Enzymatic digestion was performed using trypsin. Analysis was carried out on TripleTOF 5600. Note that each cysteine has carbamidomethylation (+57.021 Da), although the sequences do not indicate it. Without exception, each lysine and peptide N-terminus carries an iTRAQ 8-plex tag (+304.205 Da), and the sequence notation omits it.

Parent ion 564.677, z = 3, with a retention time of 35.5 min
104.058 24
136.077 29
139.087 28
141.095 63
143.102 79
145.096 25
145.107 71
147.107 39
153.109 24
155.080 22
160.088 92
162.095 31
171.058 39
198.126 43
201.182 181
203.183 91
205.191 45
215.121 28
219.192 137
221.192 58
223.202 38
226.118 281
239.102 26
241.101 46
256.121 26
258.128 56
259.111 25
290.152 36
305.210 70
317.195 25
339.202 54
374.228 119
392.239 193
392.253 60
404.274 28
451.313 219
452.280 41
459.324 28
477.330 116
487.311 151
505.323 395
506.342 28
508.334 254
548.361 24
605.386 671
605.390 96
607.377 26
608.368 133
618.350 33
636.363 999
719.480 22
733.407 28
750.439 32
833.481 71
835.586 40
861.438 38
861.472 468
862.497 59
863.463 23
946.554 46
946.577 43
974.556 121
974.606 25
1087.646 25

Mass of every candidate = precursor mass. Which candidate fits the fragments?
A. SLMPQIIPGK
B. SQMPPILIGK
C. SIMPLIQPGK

Candidate A. The matched b and y ions number 9 for A, 3 for B and 7 for C.

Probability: 99%
Peak labels:
ion	m/z
b3	636.363
b5	861.472
b2	505.323
int PQ	226.118
y2	508.334
y1	451.313
b1	392.239
b2-H2O	487.311
a3	608.368
b6	974.556
a2	477.330
y3	605.390
a5	833.481
cleaved tag	305.210
a6	946.554
int PQII	452.280
b3-H2O	618.350
b7	1087.646
int PG	155.080